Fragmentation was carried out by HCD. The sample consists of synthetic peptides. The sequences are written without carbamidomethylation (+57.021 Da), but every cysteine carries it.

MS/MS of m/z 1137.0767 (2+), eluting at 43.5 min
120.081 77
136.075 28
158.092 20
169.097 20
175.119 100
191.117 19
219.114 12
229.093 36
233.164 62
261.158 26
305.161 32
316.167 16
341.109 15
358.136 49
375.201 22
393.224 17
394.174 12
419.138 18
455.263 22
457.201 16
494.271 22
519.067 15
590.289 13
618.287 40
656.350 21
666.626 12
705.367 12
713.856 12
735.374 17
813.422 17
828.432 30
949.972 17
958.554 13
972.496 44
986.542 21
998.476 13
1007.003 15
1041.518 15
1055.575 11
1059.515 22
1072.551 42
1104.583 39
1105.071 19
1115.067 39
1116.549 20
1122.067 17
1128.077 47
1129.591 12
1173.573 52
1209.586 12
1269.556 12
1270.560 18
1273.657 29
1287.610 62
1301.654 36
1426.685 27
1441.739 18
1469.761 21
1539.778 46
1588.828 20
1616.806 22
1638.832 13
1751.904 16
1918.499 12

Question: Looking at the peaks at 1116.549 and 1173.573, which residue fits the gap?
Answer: Difference 57.024, in line with glycine (G) (residue mass 57.021).

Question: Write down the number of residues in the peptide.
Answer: Peptide length = 20 residues.

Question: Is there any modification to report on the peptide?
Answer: The answer is no.

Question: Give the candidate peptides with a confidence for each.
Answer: FINNEVLRNGGSPAFYTAFR - confident

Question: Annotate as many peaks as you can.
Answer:
| m/z | ion |
|---|---|
| 175.12 | y1 |
| 393.22 | y3 |
| 494.27 | y4 |
| 972.50 | y8 |
| 1059.52 | y9 |
| 1116.55 | y10 |
| 1173.57 | y11 |
| 1287.61 | y12 |
| 828.43 | y15++ |
| 949.97 | y17++ |
| 1007.00 | y18++ |
| 261.16 | b2 |
| 375.20 | b3 |
| 618.29 | b5 |
| 986.54 | b8 |
| 1301.65 | b12 |
| 1469.76 | b14 |
| 735.37 | b14++ |
| 1616.81 | b15 |
| 158.09 | y1-NH3 |
| 305.16 | y2-NH3 |
| 1041.52 | y9-H2O |
| 1270.56 | y12-NH3 |
| 1426.69 | y13-NH3 |
| 713.86 | y13-NH3++ |
| 1539.78 | y14-NH3 |
| 1638.83 | y15-NH3 |
| 998.48 | y18-NH3++ |
| 813.42 | b7-NH3 |
| 233.16 | a2 |
| 590.29 | a5 |
| 1273.66 | a12 |
| 1588.83 | a15 |
| 1128.08 | prec-H2O++ |
| 169.10 | PA internal |
| 191.12 | AF-CO internal |
| 219.11 | AF internal |
| 229.09 | NN internal |
| 316.17 | PAF internal |
| 358.14 | NNE internal |
| 457.20 | NNEV internal |
| 120.08 | imm F |
| 136.08 | imm Y |

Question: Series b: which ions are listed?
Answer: b2, b3, b5, b8, b12, b14 and b15.